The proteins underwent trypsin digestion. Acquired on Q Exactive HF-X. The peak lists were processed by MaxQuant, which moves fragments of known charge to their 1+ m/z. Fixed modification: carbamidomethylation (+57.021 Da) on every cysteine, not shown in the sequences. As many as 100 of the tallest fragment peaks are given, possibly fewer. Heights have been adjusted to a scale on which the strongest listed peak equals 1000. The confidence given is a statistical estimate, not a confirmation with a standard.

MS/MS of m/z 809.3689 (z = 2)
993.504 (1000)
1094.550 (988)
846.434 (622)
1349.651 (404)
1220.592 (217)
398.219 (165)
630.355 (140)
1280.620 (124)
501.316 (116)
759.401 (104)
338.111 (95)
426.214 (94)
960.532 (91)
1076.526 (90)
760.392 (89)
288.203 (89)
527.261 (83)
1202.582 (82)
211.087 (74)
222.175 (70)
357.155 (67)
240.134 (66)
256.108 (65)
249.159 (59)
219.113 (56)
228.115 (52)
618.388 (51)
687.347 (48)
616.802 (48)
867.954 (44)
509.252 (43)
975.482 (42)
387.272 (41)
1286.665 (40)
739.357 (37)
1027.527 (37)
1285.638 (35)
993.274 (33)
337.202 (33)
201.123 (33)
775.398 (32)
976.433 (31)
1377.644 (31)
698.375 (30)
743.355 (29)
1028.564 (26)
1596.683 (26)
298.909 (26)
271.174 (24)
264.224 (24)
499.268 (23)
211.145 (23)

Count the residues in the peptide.
13 amino acid residues.

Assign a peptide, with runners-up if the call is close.
AVS(+79.97)WTFSEENVIR (0.99)

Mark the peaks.
288.203 y2, 387.272 y3, 501.316 y4, 630.355 y5, 759.401 y6, 846.434 y7, 993.504 y8, 1094.550 y9, 1280.620 y10, 338.111 b3, 271.174 y2-NH3, 975.482 y8-H2O, 1349.651 y11-H3PO4, 240.134 b3-H3PO4, 426.214 b4-H3PO4, 527.261 b5-H3PO4

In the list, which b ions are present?
b3.

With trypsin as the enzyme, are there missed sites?
None present.